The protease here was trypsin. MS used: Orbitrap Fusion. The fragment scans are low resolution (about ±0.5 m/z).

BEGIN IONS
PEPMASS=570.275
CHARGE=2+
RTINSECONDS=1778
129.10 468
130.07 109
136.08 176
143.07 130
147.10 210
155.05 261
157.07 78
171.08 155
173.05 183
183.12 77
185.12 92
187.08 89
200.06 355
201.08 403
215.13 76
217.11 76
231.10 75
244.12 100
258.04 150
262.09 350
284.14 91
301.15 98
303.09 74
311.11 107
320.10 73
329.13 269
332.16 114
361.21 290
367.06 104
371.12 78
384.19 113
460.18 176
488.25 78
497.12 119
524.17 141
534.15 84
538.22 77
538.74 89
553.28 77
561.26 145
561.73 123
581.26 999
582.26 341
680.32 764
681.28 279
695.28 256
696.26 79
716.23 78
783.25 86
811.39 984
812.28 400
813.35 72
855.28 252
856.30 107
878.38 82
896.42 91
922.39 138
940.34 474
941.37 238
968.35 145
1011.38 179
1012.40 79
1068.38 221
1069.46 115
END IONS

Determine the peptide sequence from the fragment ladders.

The neutral mass is 1138.535 Da for the 2+ precursor at m/z 570.275.

In the y series, reading runs from the C-terminus and begins at water plus a proton (19.018):
y1 147.10: +128.08 = K/Q
y2 262.09: +114.99 = D
y3 361.21: +99.12 = V
y4 524.17: +162.96 = Y
y5 581.26: +57.09 = G
y6 680.32: +99.06 = V
y7 811.39: +131.07 = M
y8 940.34: +128.95 = E
y9 1011.38: +71.04 = A
y10 1068.38: +57.00 = G
The whole peptide (MH+) lies 71.16 above the last y ion, matching A

b series, read from the N-terminus, beginning at a proton (1.007):
b ion 200.06: +199.05 = a gap (could be A + K/Q, in either order)
b ion 329.13: +129.07 = E
b ion 460.18: +131.05 = M
b ion 878.38: +418.20 = an unassigned stretch
Whole peptide (MH+, less water) minus the last b ion: 243.15 = a gap (could be D + K/Q, or E + N, or G + W, or R + S, in either order)

We match the spectrum to AGAEMVGYVDK, calculated mass 1138.533 Da. Note that the steps do not separate K from Q.

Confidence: 99%
What each peak is: 147.10 (y1), 262.09 (y2), 361.21 (y3), 524.17 (y4), 581.26 (y5), 680.32 (y6), 811.39 (y7), 940.34 (y8), 1011.38 (y9), 1068.38 (y10), 200.06 (b3), 329.13 (b4), 460.18 (b5), 878.38 (b9), 244.12 (y2-H2O), 922.39 (y8-H2O), 183.12 (b3-NH3), 311.11 (b4-H2O), 301.15 (a4), 129.10 (b2 or y1-H2O), 561.26 (parent-H2O++), 136.08 (immonium Y), 582.26 (y5 M+1), 681.28 (y6 M+1), 812.28 (y7 M+1), 941.37 (y8 M+1), 1012.40 (y9 M+1), 1069.46 (y10 M+1)